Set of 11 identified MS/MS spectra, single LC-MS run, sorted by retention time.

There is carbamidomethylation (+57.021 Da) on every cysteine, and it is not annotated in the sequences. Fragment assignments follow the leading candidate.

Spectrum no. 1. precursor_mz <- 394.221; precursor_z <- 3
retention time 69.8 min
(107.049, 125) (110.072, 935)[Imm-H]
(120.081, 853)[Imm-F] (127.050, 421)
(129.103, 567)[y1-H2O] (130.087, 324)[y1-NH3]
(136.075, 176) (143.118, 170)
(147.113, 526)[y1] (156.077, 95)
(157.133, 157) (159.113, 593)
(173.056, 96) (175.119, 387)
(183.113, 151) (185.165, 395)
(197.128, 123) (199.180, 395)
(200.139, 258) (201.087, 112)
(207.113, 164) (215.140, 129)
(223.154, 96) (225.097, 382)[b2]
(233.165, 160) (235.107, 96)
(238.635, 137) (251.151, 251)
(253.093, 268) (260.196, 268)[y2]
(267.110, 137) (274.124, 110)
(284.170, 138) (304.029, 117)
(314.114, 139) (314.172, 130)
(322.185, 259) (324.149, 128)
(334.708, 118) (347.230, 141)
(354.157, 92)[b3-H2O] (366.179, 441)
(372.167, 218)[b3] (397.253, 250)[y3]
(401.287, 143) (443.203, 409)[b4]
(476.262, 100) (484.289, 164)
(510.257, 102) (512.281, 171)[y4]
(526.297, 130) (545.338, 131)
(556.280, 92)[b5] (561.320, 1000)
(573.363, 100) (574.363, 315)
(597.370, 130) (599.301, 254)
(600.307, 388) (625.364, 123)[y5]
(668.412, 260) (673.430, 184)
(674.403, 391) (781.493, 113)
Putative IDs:
1) HSFALLDHLK (prob. 99%)
Mods: none; Neutral mass: 1179.641 Da

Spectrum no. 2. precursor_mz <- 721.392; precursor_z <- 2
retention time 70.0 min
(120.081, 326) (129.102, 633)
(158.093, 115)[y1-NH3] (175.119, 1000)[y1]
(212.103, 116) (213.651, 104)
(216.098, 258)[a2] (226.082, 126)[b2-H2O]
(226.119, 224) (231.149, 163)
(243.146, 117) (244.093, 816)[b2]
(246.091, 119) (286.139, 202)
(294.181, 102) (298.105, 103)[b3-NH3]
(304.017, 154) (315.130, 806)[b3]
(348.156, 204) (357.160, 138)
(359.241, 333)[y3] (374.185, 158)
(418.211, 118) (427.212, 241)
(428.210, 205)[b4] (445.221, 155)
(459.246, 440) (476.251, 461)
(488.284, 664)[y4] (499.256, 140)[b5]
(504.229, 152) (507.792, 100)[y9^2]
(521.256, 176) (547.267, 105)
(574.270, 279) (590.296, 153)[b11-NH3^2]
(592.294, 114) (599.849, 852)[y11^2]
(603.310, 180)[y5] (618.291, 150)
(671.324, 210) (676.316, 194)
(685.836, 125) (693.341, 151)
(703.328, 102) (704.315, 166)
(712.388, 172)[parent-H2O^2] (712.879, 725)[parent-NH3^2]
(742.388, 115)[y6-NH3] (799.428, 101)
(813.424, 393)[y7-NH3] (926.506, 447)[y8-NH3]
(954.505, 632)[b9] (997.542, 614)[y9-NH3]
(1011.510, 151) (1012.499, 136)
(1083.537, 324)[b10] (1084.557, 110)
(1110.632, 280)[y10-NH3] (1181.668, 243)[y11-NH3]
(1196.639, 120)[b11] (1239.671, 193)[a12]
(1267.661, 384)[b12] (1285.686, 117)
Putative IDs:
1) NEALALARDEIAR (prob. 99%)
Mods: none; Neutral mass: 1440.769 Da

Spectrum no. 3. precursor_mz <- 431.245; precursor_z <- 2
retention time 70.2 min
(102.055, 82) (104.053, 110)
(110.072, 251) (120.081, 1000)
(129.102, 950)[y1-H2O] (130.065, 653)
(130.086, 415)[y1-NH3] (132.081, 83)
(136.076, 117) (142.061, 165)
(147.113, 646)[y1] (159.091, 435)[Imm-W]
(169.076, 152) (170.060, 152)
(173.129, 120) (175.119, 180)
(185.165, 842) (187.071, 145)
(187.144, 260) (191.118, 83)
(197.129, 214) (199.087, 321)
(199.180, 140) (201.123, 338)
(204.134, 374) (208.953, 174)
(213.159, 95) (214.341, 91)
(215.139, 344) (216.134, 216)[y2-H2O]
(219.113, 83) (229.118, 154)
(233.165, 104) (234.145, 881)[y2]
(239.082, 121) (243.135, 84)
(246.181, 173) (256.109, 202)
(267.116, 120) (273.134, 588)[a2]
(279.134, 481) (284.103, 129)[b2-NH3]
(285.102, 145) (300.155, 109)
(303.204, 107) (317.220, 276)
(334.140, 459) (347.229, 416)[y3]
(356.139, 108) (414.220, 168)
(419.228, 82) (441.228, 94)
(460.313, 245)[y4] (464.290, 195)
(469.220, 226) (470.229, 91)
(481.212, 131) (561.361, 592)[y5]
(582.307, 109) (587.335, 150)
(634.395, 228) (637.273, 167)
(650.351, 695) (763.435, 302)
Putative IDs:
1) NWTLISK (prob. 99%)
Mods: none; Neutral mass: 860.475 Da

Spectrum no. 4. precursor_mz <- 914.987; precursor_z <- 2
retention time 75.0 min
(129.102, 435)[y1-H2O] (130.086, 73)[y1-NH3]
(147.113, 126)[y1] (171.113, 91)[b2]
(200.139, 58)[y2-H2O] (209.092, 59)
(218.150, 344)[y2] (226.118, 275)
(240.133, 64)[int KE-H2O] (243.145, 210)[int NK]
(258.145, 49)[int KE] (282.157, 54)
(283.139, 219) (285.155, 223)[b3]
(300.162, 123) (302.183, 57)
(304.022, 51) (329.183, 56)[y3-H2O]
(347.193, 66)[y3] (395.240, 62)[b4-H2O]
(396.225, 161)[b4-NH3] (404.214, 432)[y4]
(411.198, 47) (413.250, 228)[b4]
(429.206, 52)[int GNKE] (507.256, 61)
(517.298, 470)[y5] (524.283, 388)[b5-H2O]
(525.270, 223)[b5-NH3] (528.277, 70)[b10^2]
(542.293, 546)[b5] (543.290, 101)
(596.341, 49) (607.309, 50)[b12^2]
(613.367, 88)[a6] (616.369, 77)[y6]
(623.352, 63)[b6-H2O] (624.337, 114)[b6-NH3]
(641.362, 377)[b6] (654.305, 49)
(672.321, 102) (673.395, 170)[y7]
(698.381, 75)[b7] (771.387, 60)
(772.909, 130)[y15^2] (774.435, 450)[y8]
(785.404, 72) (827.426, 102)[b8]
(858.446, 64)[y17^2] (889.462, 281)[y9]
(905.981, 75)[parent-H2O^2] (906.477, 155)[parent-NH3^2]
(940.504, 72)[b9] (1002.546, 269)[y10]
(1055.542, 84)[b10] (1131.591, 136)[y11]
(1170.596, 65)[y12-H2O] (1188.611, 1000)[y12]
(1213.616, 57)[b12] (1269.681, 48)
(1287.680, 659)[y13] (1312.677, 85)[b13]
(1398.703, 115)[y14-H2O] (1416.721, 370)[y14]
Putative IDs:
1) LGNKEVGELDTGVLGEAK (prob. 99%)
Mods: none; Neutral mass: 1827.959 Da

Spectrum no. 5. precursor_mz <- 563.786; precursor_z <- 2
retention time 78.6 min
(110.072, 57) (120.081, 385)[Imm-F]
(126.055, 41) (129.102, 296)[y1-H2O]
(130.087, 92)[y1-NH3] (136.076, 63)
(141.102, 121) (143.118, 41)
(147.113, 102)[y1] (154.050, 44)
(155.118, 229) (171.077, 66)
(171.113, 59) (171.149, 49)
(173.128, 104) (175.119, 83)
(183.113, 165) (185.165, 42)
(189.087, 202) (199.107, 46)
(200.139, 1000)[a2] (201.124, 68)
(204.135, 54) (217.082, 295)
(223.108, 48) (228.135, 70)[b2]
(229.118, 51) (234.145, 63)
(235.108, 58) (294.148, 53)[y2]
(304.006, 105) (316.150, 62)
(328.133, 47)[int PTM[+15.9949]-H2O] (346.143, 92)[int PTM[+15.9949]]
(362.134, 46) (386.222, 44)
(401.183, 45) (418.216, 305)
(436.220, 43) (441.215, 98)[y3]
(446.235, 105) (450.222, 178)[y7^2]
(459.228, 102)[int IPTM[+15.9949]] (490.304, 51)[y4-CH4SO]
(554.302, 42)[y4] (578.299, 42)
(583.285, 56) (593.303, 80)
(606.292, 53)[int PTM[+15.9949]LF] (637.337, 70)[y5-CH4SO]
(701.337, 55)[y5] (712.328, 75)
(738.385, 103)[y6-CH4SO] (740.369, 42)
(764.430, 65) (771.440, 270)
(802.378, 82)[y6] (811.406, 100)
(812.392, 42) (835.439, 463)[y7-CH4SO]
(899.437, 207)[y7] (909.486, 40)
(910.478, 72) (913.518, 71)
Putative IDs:
1) NIPTM[+15.9949]LFM[+15.9949]K (prob. 99%)
Mods: oxidation on M5 and oxidation on M8; Neutral mass: 1125.557 Da
Likely also present: LSDFKETEFFGGQGK/3 at m/z 563.94, with 201.124 b2, 204.135 y2, 316.150 b3, 446.235 y5, 593.303 y6, 740.369 y7

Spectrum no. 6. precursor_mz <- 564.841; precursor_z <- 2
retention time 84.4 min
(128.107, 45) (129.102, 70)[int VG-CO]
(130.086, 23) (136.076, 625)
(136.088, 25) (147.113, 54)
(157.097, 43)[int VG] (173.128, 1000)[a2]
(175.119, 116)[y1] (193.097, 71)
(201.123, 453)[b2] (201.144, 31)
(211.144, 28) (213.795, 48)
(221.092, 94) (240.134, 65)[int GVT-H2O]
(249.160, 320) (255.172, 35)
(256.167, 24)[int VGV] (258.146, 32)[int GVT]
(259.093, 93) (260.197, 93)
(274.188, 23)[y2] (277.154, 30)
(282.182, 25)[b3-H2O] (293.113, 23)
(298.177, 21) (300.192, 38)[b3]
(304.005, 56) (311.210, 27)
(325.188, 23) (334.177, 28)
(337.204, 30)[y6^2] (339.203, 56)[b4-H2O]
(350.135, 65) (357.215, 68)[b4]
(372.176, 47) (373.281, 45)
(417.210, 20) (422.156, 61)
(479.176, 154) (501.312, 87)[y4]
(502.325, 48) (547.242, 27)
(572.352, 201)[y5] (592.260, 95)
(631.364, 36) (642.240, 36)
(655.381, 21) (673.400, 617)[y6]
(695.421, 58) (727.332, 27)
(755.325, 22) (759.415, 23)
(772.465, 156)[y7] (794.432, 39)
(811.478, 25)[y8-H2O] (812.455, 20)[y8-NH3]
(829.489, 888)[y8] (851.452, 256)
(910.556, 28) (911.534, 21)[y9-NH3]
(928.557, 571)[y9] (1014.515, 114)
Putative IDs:
1) SIVGVTANLVR (prob. 99%)
Mods: none; Neutral mass: 1127.667 Da

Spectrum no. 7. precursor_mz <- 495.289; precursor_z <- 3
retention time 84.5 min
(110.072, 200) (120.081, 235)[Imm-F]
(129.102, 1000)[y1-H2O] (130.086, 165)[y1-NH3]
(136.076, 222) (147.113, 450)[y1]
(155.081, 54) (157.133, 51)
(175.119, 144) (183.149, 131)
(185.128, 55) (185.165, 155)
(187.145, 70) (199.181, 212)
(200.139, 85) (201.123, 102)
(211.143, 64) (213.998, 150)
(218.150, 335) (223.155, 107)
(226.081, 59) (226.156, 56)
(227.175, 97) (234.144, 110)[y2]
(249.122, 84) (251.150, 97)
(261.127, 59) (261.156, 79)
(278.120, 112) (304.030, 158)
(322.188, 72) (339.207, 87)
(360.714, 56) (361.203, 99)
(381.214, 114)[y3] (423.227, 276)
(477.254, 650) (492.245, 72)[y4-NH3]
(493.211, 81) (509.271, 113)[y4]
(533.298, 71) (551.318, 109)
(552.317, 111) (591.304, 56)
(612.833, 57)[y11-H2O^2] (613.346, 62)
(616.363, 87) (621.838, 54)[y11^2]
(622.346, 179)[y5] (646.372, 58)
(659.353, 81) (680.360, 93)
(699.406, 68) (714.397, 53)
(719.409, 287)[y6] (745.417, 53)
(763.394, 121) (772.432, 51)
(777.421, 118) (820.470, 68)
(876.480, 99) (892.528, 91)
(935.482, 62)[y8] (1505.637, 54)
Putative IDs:
1) IKPPLDTPLQFSK (prob. 99%)
Mods: none; Neutral mass: 1482.845 Da

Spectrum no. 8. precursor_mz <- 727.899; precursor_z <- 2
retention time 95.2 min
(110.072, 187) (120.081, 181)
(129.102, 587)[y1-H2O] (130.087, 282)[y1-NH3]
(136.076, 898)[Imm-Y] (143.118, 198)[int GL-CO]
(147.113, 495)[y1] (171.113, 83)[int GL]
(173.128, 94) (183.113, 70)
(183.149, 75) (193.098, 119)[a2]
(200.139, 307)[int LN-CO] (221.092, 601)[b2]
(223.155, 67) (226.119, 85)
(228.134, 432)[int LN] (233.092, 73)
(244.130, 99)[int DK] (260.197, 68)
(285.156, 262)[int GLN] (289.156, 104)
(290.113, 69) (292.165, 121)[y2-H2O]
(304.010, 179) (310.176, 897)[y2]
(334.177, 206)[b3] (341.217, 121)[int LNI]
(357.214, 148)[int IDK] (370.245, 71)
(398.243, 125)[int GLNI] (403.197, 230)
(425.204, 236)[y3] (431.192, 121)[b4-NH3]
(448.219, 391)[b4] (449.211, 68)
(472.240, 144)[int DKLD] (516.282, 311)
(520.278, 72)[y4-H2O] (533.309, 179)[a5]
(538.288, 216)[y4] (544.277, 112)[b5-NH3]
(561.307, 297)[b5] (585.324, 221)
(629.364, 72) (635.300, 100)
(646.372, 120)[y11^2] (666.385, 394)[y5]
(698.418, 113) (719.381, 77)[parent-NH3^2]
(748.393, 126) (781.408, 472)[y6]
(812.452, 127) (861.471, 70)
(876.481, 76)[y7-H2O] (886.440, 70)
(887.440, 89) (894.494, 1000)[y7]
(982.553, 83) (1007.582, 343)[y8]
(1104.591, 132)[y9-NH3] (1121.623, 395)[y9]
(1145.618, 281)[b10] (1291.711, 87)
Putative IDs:
1) YGLNIIDKLDYK (prob. 99%)
Mods: none; Neutral mass: 1453.783 Da

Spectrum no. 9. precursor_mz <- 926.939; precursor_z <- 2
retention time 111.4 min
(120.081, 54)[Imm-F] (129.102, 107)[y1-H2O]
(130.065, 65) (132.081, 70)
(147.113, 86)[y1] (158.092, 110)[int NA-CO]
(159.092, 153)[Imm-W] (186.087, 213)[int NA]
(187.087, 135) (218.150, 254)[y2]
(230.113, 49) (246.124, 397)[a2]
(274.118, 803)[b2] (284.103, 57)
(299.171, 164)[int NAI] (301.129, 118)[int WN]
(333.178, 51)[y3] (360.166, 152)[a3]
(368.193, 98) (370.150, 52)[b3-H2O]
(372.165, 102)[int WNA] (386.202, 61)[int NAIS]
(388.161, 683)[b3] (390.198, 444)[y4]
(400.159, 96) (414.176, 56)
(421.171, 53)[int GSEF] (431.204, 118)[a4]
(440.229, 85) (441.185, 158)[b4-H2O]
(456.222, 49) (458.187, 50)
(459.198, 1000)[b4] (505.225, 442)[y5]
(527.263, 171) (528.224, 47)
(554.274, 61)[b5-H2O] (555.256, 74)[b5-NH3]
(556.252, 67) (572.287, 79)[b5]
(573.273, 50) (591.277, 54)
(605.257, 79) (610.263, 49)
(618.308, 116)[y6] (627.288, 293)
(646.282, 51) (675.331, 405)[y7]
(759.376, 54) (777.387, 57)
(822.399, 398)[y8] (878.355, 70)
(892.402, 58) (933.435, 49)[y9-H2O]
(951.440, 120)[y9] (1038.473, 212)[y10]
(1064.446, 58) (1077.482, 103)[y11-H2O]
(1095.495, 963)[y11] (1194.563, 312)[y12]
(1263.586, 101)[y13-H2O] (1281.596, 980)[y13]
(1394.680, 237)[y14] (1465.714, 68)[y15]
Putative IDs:
1) SWNAISVGSEFGIDGDAK (prob. 99%)
Mods: none; Neutral mass: 1851.863 Da

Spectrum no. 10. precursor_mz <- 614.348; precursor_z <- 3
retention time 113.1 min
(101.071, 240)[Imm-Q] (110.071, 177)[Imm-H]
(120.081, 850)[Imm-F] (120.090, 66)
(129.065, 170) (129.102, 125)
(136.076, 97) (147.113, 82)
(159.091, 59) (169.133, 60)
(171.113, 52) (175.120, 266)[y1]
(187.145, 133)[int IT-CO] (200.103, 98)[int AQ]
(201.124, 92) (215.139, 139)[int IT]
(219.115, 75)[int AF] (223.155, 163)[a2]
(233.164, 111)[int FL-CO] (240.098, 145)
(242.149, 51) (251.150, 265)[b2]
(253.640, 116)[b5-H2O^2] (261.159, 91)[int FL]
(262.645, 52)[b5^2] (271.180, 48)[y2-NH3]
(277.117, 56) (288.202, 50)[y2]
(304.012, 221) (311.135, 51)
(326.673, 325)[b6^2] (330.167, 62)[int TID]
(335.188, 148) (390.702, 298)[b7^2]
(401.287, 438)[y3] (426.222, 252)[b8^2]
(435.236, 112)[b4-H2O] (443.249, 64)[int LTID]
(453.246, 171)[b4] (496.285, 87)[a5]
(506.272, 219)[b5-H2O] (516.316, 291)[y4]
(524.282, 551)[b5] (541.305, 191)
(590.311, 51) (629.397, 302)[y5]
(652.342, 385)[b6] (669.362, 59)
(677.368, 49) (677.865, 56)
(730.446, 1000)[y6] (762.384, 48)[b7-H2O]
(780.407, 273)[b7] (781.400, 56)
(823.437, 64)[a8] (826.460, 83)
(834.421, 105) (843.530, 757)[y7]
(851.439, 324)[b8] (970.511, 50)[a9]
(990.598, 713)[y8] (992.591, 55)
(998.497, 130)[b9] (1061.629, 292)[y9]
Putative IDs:
1) HITTAQQAFLTIDILR (prob. 99%)
Mods: none; Neutral mass: 1840.022 Da

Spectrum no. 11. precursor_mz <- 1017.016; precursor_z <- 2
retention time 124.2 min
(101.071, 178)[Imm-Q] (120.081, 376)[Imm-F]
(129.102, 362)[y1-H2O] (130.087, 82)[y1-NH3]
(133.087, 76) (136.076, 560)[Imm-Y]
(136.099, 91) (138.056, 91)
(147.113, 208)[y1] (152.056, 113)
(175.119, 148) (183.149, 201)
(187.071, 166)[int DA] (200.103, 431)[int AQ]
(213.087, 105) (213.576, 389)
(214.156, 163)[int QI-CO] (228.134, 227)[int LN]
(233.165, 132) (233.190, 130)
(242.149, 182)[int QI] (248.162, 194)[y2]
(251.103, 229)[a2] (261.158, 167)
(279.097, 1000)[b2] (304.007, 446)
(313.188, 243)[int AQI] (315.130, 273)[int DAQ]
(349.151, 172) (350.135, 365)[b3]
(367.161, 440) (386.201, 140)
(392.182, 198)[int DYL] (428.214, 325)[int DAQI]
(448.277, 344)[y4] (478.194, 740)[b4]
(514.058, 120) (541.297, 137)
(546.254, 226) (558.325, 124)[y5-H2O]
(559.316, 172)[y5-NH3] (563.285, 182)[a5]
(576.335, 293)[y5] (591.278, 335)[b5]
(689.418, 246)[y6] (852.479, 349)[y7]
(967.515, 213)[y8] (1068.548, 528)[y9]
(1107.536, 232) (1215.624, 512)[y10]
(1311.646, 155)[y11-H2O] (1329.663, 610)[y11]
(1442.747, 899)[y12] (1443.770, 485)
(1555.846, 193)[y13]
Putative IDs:
1) YDAQILNFTDYLQSLTK (prob. 99%)
Mods: none; Neutral mass: 2032.017 Da

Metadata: Species of origin: Helicobacter cinaedi CCUG 18818 = ATCC BAA-847. Proteome of Helicobacter cinaedi strain BAA-847 was profiled under standard culture conditions and after 24 h infection of M1-type macrophages derived from donor blood, to find proteins linked to pathogenicity and foam cell formation. Proteolysis: trypsin. Note that the instrument was Q Exactive HF.